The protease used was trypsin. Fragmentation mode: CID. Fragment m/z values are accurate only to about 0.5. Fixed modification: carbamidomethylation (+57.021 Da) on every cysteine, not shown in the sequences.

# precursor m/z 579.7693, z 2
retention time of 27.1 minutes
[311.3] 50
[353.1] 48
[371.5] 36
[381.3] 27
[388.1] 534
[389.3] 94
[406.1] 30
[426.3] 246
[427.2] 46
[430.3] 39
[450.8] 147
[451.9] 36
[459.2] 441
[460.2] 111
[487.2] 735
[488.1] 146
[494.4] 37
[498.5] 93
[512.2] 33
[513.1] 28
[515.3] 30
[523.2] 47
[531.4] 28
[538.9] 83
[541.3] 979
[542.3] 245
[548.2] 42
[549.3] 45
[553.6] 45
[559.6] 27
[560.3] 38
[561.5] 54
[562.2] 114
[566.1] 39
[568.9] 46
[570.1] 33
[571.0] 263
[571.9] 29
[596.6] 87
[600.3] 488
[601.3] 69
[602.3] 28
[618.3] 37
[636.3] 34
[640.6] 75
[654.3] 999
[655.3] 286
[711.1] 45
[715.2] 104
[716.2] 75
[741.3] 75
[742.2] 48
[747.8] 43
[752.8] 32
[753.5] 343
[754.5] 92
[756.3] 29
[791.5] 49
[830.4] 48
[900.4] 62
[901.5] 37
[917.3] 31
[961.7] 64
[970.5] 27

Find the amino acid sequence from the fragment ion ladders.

With a charge of 2+, the precursor at m/z 579.7693 amounts to 1157.524 Da as a neutral molecule.

y series, read from the C-terminus, starting from water plus a proton (19.018):
y 311.3: +292.3 = a gap that could be E + Y
y 426.3: +115.0 = D
y 541.3: +115.0 = D
y 654.3: +113.0 = L/I
y 753.5: +99.2 = V
y 900.4: +146.9 = a mass that would fit F, or M(+15.99)
From the last y ion to the intact peptide (MH+): 258.1 = a mass that would fit E + E

Series: b; read from: N-terminus; start: a proton (1.007):
b 406.1: +405.1 = a gap that this step does not resolve
b 618.3: +212.2 = a gap that could be D + P, or L/I + V

That gives <gap 258.1><gap 146.9>VLDD<gap 292.3>; these steps do not settle the rest. Leu and Ile weigh the same, so both are written L.

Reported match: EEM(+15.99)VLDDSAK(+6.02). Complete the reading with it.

258.1 Da is EE, whose residues add up to 258.085.
146.9 Da is M(+15.99), whose residues add up to 147.035.
292.3 Da is SAK(+6.02), whose residues add up to 292.184.
Whole peptide: calculated 1157.522 Da, measured 1157.524.

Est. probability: 99%
Ions assigned:
  311.3 y3
  388.1 b3-H2O
  389.3 b3-H2O 13C
  406.1 b3
  426.3 y4
  427.2 y4 13C
  450.8 y8^2+
  487.2 b4-H2O
  488.1 b4-H2O 13C
  523.2 y5-H2O
  541.3 y5
  542.3 y5 13C
  571.0 precursor-H2O^2+
  600.3 b5-H2O
  601.3 b5-H2O 13C
  618.3 b5
  636.3 y6-H2O
  654.3 y6
  655.3 y6 13C
  715.2 b6-H2O
  753.5 y7
  754.5 y7 13C
  830.4 b7-H2O
  900.4 y8
  901.5 y8 13C
  917.3 b8-H2O